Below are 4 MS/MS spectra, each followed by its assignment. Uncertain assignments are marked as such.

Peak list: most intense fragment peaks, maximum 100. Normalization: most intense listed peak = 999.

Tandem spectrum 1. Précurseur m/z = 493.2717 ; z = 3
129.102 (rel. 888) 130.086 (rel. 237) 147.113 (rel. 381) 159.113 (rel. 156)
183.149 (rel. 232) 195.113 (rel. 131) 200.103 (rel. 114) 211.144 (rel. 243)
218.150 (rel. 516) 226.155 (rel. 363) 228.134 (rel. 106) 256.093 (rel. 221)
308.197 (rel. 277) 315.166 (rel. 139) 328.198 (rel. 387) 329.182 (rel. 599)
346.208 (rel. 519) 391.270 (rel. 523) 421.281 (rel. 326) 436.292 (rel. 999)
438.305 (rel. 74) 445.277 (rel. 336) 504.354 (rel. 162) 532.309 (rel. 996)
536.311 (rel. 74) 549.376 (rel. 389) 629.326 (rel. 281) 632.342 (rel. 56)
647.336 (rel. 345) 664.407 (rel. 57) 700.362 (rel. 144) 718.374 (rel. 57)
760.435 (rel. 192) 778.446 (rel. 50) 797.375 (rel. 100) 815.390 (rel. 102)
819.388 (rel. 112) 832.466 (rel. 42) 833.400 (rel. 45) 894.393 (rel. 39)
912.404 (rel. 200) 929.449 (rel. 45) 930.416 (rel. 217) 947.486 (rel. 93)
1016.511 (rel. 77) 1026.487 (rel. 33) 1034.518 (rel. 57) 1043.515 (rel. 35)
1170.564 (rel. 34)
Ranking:
1) KPPLLNN(-nh3)ADSVQAK: 0.45
2) KPPLLN(-nh3)NADSVQAK: 0.25
Same sequence; the site is what is uncertain.
Measured neutral mass: 1476.793 Da
Annotated peaks under the best match:
147.11  y1+
218.15  y2+
346.21  y3+
445.28  y4+
532.31  y5+
647.34  y6+
718.37  y7+
815.39  y8+
226.16  b2+
436.29  b4+
549.38  b5+
760.44  b7+
129.10  y1-H2O+
130.09  y1-NH3+
328.20  y3-H2O+
329.18  y3-NH3+
629.33  y6-H2O+
315.17  y6-H2O++
700.36  y7-H2O+
797.38  y8-H2O+
912.40  y9-NH3+
1016.51  b10-NH3+
183.15  int. PL-CO
195.11  int. PP
200.10  int. QA
211.14  int. PL
228.13  int. LN
308.20  int. PPL
421.28  int. PPLL
632.34  int. PPLLNN(-nh3)

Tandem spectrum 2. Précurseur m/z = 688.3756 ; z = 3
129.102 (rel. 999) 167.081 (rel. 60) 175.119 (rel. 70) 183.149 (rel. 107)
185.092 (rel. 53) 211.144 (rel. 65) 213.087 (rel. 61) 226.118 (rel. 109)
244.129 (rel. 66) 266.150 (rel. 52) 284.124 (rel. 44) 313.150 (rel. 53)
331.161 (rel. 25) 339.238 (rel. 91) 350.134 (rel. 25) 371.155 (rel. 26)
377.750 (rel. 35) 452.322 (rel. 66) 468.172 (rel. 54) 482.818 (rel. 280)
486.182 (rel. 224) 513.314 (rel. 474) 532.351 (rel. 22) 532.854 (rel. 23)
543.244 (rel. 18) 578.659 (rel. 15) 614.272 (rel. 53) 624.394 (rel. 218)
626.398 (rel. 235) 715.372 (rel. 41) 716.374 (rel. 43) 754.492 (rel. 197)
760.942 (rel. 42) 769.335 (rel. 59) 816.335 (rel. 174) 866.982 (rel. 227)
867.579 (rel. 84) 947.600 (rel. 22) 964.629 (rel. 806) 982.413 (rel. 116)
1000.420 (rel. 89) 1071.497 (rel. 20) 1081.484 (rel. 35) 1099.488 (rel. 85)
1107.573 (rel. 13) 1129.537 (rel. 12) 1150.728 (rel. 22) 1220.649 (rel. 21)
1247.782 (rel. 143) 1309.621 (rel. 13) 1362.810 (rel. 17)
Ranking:
1) SDKPN(deam)ASDPSVPLKIPLQR: 0.98
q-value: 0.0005; Protein: Mitochondrial genome maintenance exonuclease 1 (MGME1, Q9BQP7); Organism: Homo sapiens; Measured neutral mass: 2062.105 Da
Annotated peaks:
175.12  y1+
513.31  y4+
626.40  y5+
754.49  y6+
377.75  y6++
867.58  y7+
964.63  y8+
482.82  y8++
532.35  y9++
1150.73  y10+
1247.78  y11+
624.39  y11++
1362.81  y12+
760.94  y14++
866.98  y16++
331.16  b3+
543.24  b5+
614.27  b6+
816.34  b8+
1000.42  b10+
1099.49  b11+
1309.62  b13+
947.60  y8-NH3+
313.15  b3-H2O+
982.41  b10-H2O+
1081.48  b11-H2O+
1071.50  a11+
167.08  int. PS-H2O
183.15  int. PL-CO
185.09  int. PS
211.14  int. PL
213.09  int. PN(deam)
244.13  int. DK
284.12  int. PN(deam)A
339.24  int. PLK
371.16  int. PN(deam)AS
452.32  int. PLKI
486.18  int. PN(deam)ASD
532.85  y9++ isotope

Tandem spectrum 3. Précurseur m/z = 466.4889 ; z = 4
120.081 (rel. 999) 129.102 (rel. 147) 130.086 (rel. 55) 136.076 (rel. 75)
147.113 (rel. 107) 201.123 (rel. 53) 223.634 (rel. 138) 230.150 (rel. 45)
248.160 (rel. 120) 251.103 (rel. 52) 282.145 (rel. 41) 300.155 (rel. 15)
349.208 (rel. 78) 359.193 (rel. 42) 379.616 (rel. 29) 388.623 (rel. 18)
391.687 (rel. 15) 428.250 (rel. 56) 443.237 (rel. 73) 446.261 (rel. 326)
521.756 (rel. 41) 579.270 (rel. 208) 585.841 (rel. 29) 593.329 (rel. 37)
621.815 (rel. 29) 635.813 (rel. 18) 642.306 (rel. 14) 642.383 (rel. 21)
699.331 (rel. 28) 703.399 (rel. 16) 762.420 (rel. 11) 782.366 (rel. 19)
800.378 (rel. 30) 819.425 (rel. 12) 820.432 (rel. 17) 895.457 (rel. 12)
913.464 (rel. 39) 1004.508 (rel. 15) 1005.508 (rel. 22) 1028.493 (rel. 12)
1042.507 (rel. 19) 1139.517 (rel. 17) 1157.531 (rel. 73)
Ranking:
1) KD(-h2o)EKTDTLEDLFPTTK: 0.25
2) KDEKT(-h2o)DTLEDLFPTTK: 0.20
3) KDEKTD(-h2o)TLEDLFPTTK: 0.20
4) KDE(-h2o)KTDTLEDLFPTTK: 0.10
Same sequence; the site is what is uncertain.
Measured neutral mass: 1861.926 Da
Annotated peaks under the best match:
147.11  y1+
248.16  y2+
349.21  y3+
446.26  y4+
223.63  y4++
593.33  y5+
699.33  b6+
800.38  b7+
913.46  b8+
1042.51  b9+
521.76  b9++
1157.53  b10+
579.27  b10++
635.81  b11++
129.10  y1-H2O+
130.09  y1-NH3+
230.15  y2-H2O+
428.25  y4-H2O+
782.37  b7-H2O+
391.69  b7-H2O++
895.46  b8-H2O+
1139.52  b10-H2O+
282.15  int. PTT-H2O
300.16  int. PTT
359.19  int. EKT
120.08  imm(F)

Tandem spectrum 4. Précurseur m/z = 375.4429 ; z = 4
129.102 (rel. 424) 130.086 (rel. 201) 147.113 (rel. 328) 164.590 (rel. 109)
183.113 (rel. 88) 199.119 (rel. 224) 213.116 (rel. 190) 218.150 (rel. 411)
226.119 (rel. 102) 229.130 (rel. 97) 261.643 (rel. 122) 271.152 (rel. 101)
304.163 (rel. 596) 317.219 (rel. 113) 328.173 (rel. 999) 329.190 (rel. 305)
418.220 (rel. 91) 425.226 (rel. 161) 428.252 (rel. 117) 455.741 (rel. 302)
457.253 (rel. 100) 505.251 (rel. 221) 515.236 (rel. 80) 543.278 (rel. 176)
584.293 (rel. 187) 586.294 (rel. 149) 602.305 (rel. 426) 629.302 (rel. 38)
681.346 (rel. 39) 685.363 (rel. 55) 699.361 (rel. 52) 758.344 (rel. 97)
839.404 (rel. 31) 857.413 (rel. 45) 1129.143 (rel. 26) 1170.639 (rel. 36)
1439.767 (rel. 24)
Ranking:
1) RKGDEVDGVDE(-h2o)VAK: 0.50
2) RKGDEVDGVD(-h2o)EVAK: 0.40
Same sequence; the site is what is uncertain.
Protein: Poly [ADP-ribose] polymerase 1 (PARP1, P09874); Organism: Homo sapiens; Measured neutral mass: 1497.742 Da
Annotated peaks under the best match:
147.11  y1+
218.15  y2+
317.22  y3+
428.25  y4+
543.28  y5+
699.36  y7+
457.25  b4+
229.13  b4++
586.29  b5+
685.36  b6+
857.41  b8+
129.10  y1-H2O+
130.09  y1-NH3+
839.40  b8-H2O+

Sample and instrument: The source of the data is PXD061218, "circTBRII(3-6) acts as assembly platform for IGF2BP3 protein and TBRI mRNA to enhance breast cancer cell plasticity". This sample is of Homo sapiens origin. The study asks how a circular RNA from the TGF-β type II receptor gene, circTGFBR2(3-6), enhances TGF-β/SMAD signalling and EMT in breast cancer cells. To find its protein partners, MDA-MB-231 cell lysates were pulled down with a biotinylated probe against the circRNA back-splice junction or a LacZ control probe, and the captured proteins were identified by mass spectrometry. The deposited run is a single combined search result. Sample details: strain: MDA-MB-231; material: cell lysate; extract: RNA pull-down with biotinylated antisense probe, on-bead tryptic digest. The peptides result from digestion with trypsin. Instrument: Orbitrap Exploris 480, HCD.